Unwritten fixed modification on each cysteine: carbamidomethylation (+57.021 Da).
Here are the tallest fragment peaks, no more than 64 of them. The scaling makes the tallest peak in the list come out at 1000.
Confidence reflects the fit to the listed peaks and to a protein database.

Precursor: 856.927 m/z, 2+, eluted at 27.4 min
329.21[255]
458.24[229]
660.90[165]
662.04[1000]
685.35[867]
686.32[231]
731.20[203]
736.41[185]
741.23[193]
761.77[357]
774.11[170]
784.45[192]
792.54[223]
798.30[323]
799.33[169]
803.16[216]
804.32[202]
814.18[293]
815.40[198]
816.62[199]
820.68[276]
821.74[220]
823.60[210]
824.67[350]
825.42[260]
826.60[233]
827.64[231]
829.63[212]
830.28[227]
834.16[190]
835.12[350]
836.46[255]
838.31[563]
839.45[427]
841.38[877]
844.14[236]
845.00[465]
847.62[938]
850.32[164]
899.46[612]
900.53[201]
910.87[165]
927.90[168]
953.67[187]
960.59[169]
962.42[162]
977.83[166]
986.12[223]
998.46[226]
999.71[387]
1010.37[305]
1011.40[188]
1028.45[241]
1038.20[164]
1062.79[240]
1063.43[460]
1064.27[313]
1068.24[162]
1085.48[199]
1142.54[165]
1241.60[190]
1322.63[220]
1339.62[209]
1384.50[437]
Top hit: VGGEENEVTIGGLEPGR
Certainty: 99%
Other candidates: none
Mods: none; Chemical formula: C71H117N21O28; Monoisotopic mass: 1711.8377 Da; Matched intensity: 31%; Bonds covered: 9 of 16; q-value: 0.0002; Species: Equus caballus
Labelled peaks: 847.62: precursor-H2O++ | 685.35: y7+ | 899.46: y9+ | 1384.50: b14+ | 798.30: y8+ | 1010.37: b10-H2O+ | 814.18: b8+ | 329.21: y3+ | 1028.45: b10+ | 686.32: y7+ 13C | 458.24: y4+ | 998.46: y10+ | 900.53: y9+ 13C | 1085.48: b11+ | 1241.60: y12+ | 799.33: y8+ 13C | 1142.54: b12+

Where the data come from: Source species: Equus caballus. Peptides were produced with trypsin as the protease. Acquisition instrument: Orbitrap Fusion. The fragment scans are low resolution (about ±0.5 m/z).